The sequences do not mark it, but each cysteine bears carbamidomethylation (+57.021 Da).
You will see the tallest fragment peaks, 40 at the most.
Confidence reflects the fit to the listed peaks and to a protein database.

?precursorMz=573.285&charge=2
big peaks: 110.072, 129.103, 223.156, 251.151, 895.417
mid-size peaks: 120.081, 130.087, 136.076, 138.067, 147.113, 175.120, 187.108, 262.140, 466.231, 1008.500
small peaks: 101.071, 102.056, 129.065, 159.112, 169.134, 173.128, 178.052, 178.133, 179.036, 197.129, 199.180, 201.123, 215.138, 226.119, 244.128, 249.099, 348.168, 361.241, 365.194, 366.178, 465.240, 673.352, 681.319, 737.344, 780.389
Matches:
* HIDVSQGFDK: 0.99
Chemical formula: C50H76N14O17 | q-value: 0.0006 | Peptide ends: one end was not made by the enzyme
Fragment annotation: 101.071 (imm Q); 110.072 (imm H); 120.081 (imm F); 129.103 (y1-H2O); 130.087 (y1-NH3); 147.113 (y1); 159.112 (internal VS-CO); 187.108 (internal VS); 223.156 (a2); 244.128 (y2-H2O); 251.151 (b2); 262.140 (y2); 348.168 (b3-H2O); 366.178 (b3); 466.231 (y4); 681.319 (y6); 780.389 (y7); 895.417 (y8); 1008.500 (y9)

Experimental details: The peptides result from digestion with trypsin. How were the spectra acquired? On Q Exactive, using HCD.